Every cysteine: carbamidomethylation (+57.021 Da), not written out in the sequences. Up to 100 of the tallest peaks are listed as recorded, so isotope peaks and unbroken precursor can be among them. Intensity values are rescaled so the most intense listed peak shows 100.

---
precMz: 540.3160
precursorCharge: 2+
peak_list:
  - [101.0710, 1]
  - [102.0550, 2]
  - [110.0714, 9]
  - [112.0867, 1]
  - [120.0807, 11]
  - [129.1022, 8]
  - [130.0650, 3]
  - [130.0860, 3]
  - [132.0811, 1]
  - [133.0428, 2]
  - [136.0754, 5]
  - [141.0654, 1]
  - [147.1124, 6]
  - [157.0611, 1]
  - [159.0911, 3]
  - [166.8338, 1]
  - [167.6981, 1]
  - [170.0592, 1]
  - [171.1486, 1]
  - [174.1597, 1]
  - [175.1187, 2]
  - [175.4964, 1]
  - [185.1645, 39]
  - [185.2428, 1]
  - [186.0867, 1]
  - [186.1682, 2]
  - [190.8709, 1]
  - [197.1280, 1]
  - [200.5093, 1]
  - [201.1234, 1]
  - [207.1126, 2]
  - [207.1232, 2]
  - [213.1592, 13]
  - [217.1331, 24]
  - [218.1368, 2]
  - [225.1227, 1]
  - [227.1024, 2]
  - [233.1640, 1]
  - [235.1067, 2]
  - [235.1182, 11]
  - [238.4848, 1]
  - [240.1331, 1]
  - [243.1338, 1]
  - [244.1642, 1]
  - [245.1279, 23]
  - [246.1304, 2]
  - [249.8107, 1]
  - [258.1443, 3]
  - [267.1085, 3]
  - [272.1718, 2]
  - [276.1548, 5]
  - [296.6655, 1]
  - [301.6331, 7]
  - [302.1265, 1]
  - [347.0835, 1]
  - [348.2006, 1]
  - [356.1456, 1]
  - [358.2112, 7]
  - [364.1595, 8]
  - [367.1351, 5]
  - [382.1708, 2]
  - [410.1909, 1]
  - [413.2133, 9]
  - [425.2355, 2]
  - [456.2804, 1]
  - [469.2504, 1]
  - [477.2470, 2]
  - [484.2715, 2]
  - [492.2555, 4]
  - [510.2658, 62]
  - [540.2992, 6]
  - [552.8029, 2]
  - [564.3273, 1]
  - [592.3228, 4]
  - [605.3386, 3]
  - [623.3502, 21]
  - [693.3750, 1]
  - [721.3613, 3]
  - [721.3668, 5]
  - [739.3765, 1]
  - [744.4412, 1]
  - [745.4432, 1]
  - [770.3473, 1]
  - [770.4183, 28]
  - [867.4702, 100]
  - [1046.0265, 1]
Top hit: IVPFLPHEK
ID confidence: 99%
Chemical formula: C53H82N12O12 | Calculated monoisotopic mass: 1078.6175 Da | Matched intensity: 84% | Order not fixed by the main ion series: I1-V2
Peaks accounted for: 867.4702: y7, 510.2658: y4, 185.1645: a2, 770.4183: y6, 217.1331: PF-28 internal, 245.1279: PF internal, 623.3502: y5, 213.1592: b2, 120.0807: immonium F, 235.1182: PH internal, 413.2133: y3, 110.0714: immonium H, 129.1022: y1-18, 364.1595: PHE internal, 358.2112: PFL internal, 147.1124: y1, 721.3668: PFLPHE internal, 276.1548: y2, 492.2555: y4-18, 592.3228: PFLPH internal, 267.1085: HE internal, 130.0860: y1-17, 605.3386: y5-18, 258.1443: y2-18, 246.1304: PF internal isotope, 102.0550: immonium E, 425.2355: y7-18^2, 207.1232: PH-28 internal, 477.2470: LPHE internal, 218.1368: PF-28 internal isotope, 186.1682: a2 isotope, 348.2006: LPH internal, 197.1280: VP internal

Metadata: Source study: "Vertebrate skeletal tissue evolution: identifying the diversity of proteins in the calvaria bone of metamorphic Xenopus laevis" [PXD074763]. This one is from Xenopus laevis. Protease used: trypsin. Measured on Q Exactive HF-X. Fragment m/z values are singly charged equivalents where a charge could be assigned, and as recorded otherwise.